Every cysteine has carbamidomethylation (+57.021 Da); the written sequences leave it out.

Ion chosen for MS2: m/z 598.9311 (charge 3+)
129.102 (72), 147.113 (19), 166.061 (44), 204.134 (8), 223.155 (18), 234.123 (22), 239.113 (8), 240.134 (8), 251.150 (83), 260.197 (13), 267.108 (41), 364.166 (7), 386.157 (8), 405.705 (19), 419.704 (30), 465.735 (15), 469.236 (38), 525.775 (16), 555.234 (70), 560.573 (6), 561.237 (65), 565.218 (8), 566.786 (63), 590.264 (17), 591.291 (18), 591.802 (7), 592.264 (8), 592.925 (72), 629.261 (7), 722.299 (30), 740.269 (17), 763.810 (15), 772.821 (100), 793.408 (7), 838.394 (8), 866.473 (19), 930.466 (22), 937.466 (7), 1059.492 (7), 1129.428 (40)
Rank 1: IHTGEKPYECSECGK - 85%; or IHTGEKPYQ(deam)CDTCGK - 5%
PTMs: only the fixed ones | Formula: C74H115N21O27S2 | Calculated mass: 1793.7713 Da | Precursor mass error: +0.1 ppm | Cleavages seen: 9 of 14 | Observed mass: 1793.771 Da | Residues the ladder does not order: G4-E5, P7-E9, C10-E12
Ions assigned (first sequence):
y1-H2O	129.102
y1	147.113
y2	204.134
a2	223.155
b2	251.150
y3	364.166
y14 3+	561.237
y9 2+	565.218
parent-H2O 3+	592.925
y10 2+	629.261
y12 2+	722.299
y6	740.269
y13-H2O 2+	763.810
y13 2+	772.821
y9	1129.428

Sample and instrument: Sample origin: Homo sapiens. Sample details: strain: U2OS; treatment: hydroxyurea; time: 24 h; extract: His10-SUMO-2 conjugate purification (denaturing). Proteolysis was carried out with trypsin. Precursor fragmentation: HCD.